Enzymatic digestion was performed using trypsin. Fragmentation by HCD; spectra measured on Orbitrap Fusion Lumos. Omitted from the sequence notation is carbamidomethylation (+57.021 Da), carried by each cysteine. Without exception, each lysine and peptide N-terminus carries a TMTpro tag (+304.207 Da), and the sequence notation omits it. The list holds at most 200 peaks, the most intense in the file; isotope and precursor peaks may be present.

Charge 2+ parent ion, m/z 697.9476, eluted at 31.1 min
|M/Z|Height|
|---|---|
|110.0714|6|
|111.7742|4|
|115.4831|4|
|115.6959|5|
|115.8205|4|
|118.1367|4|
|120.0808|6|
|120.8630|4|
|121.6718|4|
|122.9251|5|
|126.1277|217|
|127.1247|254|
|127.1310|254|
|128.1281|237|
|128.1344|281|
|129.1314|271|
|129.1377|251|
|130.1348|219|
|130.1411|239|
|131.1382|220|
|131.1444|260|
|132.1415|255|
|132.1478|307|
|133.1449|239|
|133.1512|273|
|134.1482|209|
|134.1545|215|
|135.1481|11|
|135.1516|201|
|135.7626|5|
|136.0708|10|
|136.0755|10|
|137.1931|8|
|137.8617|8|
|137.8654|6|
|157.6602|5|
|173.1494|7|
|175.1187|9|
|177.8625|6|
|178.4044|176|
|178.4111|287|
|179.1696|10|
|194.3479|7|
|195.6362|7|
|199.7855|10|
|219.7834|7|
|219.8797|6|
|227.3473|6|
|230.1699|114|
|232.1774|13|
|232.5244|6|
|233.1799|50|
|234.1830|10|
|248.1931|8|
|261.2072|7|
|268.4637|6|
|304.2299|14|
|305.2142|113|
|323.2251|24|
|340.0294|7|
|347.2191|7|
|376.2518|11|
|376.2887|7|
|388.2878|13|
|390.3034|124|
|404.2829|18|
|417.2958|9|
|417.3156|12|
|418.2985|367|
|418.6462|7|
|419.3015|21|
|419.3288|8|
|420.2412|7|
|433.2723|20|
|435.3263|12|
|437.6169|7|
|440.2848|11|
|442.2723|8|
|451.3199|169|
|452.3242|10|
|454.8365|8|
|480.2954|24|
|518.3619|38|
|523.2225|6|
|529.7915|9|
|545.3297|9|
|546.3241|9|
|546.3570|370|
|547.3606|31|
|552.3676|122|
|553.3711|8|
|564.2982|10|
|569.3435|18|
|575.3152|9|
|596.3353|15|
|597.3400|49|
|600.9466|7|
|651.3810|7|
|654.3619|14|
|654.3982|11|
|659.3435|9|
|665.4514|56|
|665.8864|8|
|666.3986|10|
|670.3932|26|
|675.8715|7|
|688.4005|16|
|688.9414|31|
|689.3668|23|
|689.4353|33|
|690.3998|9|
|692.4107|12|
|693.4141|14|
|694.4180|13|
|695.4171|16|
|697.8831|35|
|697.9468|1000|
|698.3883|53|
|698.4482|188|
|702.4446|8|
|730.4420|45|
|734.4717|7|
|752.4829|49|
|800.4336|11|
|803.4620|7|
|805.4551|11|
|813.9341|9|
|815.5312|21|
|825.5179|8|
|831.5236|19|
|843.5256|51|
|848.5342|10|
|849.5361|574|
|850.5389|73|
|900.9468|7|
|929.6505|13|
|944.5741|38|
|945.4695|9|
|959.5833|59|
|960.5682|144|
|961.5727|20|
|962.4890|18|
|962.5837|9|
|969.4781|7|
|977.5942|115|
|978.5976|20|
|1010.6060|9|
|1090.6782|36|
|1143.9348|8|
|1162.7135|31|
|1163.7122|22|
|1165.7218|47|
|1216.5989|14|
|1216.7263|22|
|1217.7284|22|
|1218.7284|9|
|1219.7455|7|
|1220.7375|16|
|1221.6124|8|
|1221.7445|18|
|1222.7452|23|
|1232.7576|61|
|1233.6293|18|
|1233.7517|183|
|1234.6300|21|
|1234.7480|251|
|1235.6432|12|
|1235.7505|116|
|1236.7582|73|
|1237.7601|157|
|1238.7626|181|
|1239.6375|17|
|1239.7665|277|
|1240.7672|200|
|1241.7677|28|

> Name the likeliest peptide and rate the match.
1) IQPSLTK 0.99

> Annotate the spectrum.
reporter ion = 126.1277, reporter ion = 127.1247, reporter ion = 127.1310, reporter ion = 128.1281, reporter ion = 128.1344, reporter ion = 129.1314, reporter ion = 129.1377, reporter ion = 130.1348, reporter ion = 130.1411, reporter ion = 131.1382, reporter ion = 131.1444, reporter ion = 132.1415, reporter ion = 132.1478, reporter ion = 133.1449, reporter ion = 133.1512, reporter ion = 134.1482, reporter ion = 134.1545, reporter ion = 135.1481, reporter ion = 135.1516, intact tag = 305.2142, a1 = 390.3034, b1 = 418.2985, b1 13C = 419.3015, y1 = 451.3199, y1 13C = 452.3242, y6-H2O 2+ = 480.2954, a2 = 518.3619, b2 = 546.3570, b2 13C = 547.3606, y2 = 552.3676, y2 13C = 553.3711, y3 = 665.4514, precursor-H2O 2+ = 688.9414, precursor-NH3 2+ = 689.4353, precursor 2+ = 697.9468, precursor 2+ 13C = 698.4482, a4 = 702.4446, b4 = 730.4420, y4-H2O = 734.4717, y4 = 752.4829, a5 = 815.5312, b5-H2O = 825.5179, y5-H2O = 831.5236, b5 = 843.5256, y5 = 849.5361, y5 13C = 850.5389, b6 = 944.5741, y6-H2O = 959.5833, y6-NH3 = 960.5682, y6-NH3 13C = 961.5727, y6-NH3 13C2 = 962.5837, y6 = 977.5942, y6 13C = 978.5976

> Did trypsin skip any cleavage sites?
No site was missed.